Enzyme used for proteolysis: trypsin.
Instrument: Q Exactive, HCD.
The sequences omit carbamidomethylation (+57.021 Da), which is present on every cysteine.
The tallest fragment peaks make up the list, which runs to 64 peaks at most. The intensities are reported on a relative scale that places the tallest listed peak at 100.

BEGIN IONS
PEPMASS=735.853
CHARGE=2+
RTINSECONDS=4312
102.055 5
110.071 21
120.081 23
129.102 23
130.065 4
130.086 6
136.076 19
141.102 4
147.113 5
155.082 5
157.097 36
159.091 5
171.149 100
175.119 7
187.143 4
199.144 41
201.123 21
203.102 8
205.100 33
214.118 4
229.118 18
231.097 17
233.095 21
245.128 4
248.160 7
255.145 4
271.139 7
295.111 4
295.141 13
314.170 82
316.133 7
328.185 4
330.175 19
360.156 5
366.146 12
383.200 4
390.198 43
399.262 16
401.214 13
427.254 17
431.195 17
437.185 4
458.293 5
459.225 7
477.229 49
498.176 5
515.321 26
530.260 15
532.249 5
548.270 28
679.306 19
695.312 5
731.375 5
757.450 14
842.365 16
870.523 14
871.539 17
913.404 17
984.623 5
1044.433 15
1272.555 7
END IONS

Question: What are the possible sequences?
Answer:
- VVDLMAYMASK[+114.0429]E [99%]

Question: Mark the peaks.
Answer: 102.06 is immonium E, 136.08 is immonium Y, 171.15 is a(2), 199.14 is b(2), 201.12 is int. DL-CO, 229.12 is int. DL, 295.11 is int. YM, 314.17 is b(3), 328.19 is int. VDL, 330.18 is int. SK[+114.0429], 360.16 is int. DLM, 366.15 is int. MAY, 383.20 is int. ASK[+114.0429]-H2O, 390.20 is y(2), 399.26 is a(4), 401.21 is int. ASK[+114.0429], 427.25 is b(4), 431.20 is int. DLMA, 437.19 is int. AYMA, 459.23 is int. VDLM, 477.23 is y(3), 530.26 is y(4)-H2O, 548.27 is y(4), 679.31 is y(5), 842.37 is y(6), 913.40 is y(7), 1272.56 is y(10)